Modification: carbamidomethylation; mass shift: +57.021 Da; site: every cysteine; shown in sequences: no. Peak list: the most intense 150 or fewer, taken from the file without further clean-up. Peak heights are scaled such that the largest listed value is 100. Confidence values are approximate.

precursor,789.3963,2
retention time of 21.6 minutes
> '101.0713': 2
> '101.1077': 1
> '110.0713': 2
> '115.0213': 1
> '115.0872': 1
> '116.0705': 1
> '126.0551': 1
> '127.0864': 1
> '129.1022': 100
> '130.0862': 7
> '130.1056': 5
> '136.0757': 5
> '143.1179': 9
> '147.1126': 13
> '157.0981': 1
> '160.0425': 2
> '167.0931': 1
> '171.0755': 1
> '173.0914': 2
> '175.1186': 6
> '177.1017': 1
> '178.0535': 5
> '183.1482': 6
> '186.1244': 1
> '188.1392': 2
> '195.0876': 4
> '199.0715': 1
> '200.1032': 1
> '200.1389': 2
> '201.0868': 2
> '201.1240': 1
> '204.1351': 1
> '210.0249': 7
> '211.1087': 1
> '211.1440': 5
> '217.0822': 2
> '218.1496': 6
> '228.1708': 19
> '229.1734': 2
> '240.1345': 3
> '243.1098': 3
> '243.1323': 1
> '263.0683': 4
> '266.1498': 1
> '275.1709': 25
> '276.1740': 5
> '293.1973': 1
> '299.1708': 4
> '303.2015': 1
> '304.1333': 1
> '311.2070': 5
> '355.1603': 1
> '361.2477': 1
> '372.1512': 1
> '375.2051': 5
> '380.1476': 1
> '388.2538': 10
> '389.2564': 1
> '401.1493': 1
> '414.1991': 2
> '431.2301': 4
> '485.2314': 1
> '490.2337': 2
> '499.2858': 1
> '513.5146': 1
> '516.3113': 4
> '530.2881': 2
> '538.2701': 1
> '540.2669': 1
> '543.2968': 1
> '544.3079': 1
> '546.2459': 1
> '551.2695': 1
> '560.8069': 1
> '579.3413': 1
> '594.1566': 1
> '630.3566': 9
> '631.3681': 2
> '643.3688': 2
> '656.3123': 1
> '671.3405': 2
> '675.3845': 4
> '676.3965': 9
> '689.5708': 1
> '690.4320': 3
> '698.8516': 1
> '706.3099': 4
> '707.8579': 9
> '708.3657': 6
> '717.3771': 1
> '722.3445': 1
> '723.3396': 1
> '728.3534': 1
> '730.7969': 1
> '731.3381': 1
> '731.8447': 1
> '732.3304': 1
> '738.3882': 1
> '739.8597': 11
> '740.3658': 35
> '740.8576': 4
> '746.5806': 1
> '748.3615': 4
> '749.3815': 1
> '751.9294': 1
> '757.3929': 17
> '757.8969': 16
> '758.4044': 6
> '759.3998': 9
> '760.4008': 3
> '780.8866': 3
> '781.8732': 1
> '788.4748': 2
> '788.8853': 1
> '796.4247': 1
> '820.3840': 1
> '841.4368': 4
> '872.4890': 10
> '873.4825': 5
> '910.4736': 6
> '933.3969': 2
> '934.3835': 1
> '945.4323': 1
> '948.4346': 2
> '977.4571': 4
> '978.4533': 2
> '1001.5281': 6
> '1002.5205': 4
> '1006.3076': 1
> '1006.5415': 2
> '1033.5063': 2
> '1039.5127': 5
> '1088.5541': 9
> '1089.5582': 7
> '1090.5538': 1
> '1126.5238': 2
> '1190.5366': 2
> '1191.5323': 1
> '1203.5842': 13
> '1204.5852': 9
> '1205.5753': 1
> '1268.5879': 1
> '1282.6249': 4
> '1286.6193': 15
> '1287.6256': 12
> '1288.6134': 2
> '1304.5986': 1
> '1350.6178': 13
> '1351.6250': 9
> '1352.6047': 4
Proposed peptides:
#1 VKM(ox)DSELENQIGAK (99%)
Elemental formula: C65H112N18O25S; Theoretical neutral mass: 1576.7767 Da; Error: +0.9 ppm; Intensity explained: 63%; Bonds covered: 13 of 13; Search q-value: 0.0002; Precursor neutral mass: 1576.778 Da
Assignments:
| m/z | ion |
|---|---|
| 147.11 | y1 |
| 218.15 | y2 |
| 275.17 | y3 |
| 388.25 | y4 |
| 516.31 | y5 |
| 630.36 | y6 |
| 759.40 | y7 |
| 872.49 | y8 |
| 1001.53 | y9 |
| 1088.55 | y10 |
| 1203.58 | y11 |
| 1350.62 | y12 |
| 739.86 | y13^2 |
| 228.17 | b2 |
| 375.21 | b3 |
| 490.23 | b4 |
| 706.31 | b6 |
| 948.43 | b8 |
| 1190.54 | b10 |
| 129.10 | y1-H2O |
| 130.09 | y1-NH3 |
| 200.14 | y2-H2O |
| 201.12 | y2-NH3 |
| 499.29 | y5-NH3 |
| 1286.62 | y12-CH4SO |
| 707.86 | y13-CH4SO^2 |
| 211.14 | b2-NH3 |
| 311.21 | b3-CH4SO |
| 757.39 | p-CH4SO^2 |
| 780.89 | p-NH3^2 |
| 299.17 | internal QIG |
| 372.15 | internal ENQ |
| 485.23 | internal LENQ |
| 101.07 | imm Q |
| 101.11 | imm K |
| 130.11 | y1-H2O M+1 |
| 229.17 | b2 M+1 |
| 276.17 | y3 M+1 |
| 389.26 | y4 M+1 |
| 708.37 | y13-CH4SO^2 M+1 |
| 757.90 | p-CH4SO^2 M+1 |
| 758.40 | p-CH4SO^2 M+2 |
| 760.40 | y7 M+1 |
| 1089.56 | y10 M+1 |
| 1090.55 | y10 M+2 |
| 1191.53 | b10 M+1 |
| 1204.59 | y11 M+1 |
| 1287.63 | y12-CH4SO M+1 |
| 1351.63 | y12 M+1 |

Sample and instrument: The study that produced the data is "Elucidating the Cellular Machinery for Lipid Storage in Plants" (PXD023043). The sample material stems from Nicotiana benthamiana. Recorded for this sample: material: leaf GFP affinity capture eluate; extract: GFP-Trap pull-down, in-gel trypsin digest. Digestion of the proteins employed trypsin. Data were collected on Q Exactive.